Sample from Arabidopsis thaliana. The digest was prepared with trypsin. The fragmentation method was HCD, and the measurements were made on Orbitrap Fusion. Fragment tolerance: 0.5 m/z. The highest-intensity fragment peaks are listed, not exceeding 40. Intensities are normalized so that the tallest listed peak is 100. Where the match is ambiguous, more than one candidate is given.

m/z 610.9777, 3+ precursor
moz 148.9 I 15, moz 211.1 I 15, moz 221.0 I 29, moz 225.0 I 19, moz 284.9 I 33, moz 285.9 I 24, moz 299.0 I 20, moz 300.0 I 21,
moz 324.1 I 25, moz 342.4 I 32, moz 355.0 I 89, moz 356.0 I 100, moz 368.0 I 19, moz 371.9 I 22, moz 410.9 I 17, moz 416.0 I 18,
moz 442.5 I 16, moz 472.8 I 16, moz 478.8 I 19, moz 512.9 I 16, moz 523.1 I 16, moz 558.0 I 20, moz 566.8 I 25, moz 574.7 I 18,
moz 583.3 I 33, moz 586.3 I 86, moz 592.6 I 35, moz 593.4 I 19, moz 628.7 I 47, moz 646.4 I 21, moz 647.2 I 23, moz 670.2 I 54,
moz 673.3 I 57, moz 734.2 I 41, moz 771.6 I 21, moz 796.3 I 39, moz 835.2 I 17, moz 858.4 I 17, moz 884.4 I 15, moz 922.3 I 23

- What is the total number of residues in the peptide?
  16 amino acid residues.

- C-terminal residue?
  R (arginine).

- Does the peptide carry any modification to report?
  Yes, the peptide has oxidation on M14.

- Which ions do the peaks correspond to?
  b2 = 284.9 | b3-H2O = 324.1 | b6++ = 342.4 | y10++ = 574.7 | b5 = 586.3 | b12++ = 647.2 | y6 = 734.2 | b7 = 796.3 | y8 = 922.3

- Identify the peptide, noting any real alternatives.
  1) HFGPFPLLTSPVEM(ox)SR (0.99)

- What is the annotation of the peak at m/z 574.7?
  m/z 574.7 corresponds to y10++, i.e. the last 10 residues (LLTSPVEMSR), charge 2+.